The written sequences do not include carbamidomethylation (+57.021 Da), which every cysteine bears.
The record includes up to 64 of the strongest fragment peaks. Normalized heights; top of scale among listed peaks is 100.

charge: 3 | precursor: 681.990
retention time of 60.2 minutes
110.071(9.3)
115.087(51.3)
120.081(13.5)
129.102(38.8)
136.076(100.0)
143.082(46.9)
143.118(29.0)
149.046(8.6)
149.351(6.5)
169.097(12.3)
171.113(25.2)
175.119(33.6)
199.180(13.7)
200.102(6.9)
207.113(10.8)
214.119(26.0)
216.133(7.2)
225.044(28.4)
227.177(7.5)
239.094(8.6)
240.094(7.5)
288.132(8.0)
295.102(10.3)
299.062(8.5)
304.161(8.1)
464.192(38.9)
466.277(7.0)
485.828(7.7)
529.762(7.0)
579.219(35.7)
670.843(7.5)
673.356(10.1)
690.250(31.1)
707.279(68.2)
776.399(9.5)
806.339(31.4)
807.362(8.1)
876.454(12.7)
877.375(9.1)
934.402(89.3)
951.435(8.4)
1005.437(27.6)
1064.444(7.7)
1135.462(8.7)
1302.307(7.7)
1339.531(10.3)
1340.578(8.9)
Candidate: AAAYSKLGNYAGAVQDCER, firm, 99%
Modifications: only the fixed ones
Formula: C86H134N26O30S
Theoretical neutral mass: 2042.9480 Da
Protein match: Small glutamine-rich tetratricopeptide repeat-containing protein alpha (SGTA, O43765)
Organism: Homo sapiens
Residues whose order the peaks leave open: Y4-N9
Annotation:
mz,ion
175.119,y1 +R
304.161,y2 +E
464.192,y3 +C
579.219,y4 +D
707.279,y5 +Q
806.339,y6 +V
877.375,y7 +A
934.402,y8 +G
1005.437,y9 +A
951.435,y17^2+
143.082,b2 +AA
214.119,b3 +A
876.454,b9
690.250,y5-NH3
115.087,a2
143.118,internal-LG-CO
171.113,internal-LG
200.102,internal-AGA
216.133,internal-SK
136.076,imm. Y

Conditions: Sample source (organism): Homo sapiens. The digesting enzyme was trypsin. The fragmentation method was HCD.